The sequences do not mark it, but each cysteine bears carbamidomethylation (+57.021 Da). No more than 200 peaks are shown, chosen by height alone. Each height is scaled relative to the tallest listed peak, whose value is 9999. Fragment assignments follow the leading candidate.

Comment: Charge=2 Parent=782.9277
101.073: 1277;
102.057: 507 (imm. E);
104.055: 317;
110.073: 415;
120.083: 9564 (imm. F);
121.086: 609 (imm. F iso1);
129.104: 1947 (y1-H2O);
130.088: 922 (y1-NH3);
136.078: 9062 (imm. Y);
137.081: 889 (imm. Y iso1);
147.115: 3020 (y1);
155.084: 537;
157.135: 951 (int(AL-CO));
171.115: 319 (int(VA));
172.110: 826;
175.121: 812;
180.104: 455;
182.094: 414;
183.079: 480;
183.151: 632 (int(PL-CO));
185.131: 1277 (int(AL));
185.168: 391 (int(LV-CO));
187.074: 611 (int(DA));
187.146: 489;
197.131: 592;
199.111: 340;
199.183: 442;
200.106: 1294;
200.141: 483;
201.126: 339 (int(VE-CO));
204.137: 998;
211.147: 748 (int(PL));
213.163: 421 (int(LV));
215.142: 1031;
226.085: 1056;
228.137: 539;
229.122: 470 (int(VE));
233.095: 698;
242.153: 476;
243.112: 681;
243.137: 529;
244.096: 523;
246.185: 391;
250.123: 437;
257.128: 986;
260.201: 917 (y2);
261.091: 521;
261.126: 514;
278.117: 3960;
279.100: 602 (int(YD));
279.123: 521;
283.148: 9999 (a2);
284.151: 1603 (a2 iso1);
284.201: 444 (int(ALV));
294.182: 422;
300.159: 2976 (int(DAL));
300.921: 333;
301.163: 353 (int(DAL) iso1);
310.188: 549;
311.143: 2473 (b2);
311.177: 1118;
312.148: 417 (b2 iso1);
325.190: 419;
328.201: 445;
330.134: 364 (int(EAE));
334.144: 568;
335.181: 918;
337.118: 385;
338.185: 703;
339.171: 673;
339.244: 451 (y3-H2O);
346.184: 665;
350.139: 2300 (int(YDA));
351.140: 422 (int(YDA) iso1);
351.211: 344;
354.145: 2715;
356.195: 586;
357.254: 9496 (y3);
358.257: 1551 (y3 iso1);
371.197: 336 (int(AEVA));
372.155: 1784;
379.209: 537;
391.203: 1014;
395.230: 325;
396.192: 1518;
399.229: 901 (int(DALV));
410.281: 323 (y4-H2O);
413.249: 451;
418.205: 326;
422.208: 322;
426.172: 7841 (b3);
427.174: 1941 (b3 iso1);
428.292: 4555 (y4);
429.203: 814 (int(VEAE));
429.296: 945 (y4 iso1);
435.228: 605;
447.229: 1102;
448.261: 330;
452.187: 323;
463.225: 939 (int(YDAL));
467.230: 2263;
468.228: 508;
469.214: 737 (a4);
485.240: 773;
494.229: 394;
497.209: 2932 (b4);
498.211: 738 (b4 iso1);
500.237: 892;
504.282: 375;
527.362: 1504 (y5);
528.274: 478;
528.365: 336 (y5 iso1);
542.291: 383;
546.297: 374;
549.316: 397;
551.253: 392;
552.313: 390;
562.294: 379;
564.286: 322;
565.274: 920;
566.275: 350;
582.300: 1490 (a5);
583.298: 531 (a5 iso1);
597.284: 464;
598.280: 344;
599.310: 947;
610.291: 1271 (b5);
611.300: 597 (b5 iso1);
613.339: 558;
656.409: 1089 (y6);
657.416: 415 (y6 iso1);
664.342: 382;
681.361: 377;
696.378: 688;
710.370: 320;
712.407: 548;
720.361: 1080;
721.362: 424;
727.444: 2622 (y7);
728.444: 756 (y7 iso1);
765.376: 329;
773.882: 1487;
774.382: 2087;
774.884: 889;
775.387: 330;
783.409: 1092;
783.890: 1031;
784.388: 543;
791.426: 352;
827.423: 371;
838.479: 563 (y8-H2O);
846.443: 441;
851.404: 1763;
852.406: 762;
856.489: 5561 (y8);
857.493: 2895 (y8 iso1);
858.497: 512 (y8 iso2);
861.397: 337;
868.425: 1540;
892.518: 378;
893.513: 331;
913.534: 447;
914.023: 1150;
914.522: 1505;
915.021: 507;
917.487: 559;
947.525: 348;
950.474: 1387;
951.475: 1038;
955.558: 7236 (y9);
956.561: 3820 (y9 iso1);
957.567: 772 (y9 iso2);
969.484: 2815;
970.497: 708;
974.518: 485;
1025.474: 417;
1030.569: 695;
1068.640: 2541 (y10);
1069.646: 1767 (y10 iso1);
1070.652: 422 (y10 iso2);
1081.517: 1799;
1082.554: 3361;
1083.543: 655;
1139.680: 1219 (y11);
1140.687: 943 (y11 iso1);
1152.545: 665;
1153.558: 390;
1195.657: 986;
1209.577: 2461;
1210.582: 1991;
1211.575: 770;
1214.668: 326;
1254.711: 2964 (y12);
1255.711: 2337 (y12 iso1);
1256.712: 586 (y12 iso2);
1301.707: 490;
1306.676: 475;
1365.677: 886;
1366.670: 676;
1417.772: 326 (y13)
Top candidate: FYDALVEAEVAPLK, probability 99%
Matched intensity: 57% | Bonds covered: 13 of 13 | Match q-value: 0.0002 | Source protein: Methylenetetrahydrofolate--tRNA-(uracil-5-)-methyltransferase TrmFO (trmFO, A0AAW9K9R8) | Location: 203-216 | Residues the ladder does not order: none
Further peaks fit a co-eluting peptide: QAGVGAMVMSEISER, charge 2, m/z 782.89; its peaks: y1 175.121, b2 200.106, b3 257.128, b4 356.195, y4 504.282, y6 720.361, y7 851.404, y8 950.474, y9 1081.517, y11 1209.577, y13 1365.677

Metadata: Peptides were produced with trypsin as the protease. Spectra from Q Exactive HF-X, fragmentation method HCD.